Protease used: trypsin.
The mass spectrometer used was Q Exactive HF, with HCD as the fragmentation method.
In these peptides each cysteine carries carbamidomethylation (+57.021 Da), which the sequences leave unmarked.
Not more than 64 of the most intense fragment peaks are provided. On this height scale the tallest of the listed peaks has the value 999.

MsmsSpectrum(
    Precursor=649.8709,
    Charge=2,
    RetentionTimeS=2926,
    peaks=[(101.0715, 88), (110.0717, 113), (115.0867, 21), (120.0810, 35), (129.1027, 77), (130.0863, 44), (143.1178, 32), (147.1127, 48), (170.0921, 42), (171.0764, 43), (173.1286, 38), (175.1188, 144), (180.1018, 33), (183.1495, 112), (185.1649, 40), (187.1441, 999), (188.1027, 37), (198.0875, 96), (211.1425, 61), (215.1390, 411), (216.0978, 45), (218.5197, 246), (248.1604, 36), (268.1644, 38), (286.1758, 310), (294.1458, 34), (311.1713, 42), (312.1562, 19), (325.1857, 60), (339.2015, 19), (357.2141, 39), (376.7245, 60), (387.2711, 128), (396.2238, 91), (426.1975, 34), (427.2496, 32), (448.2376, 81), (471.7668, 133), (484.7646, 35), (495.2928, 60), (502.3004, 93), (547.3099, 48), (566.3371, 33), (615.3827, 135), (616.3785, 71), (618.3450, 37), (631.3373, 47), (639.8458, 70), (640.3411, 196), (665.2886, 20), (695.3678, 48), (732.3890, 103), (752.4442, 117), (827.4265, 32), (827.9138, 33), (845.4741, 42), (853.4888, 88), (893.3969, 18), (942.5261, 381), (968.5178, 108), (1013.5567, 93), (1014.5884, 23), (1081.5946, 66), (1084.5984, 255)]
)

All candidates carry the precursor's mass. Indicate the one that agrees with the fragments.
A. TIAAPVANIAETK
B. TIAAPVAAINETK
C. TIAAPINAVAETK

Best fit: C
Matches among the b and y ions: 11 for A, 10 for B and 14 for C.

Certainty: 99%
Ion assignments: a2 187.1441; b2 215.1390; y9 942.5261; b3 286.1758; y11 1084.5984; y9^2 471.7668; PI-28 internal 183.1495; y7 732.3890; y10 1013.5567; APIN internal 396.2238; y4 448.2376; y1-18 129.1027; PI internal 211.1425; PINAV internal 495.2928; PIN internal 325.1857; y1 147.1127; y5 547.3099; y1-17 130.0863; y8 845.4741; b4 357.2141; b3-18 268.1644; y6 618.3450; y2 248.1604; b4-18 339.2015
Probably mixed in: QSIDTHLDLVR (2+, m/z 648.85): y1 175.1188; b2 216.0978; y3 387.2711; y4 502.3004; y5 615.3827; y6 752.4442; y7 853.4888; y8 968.5178; y9 1081.5946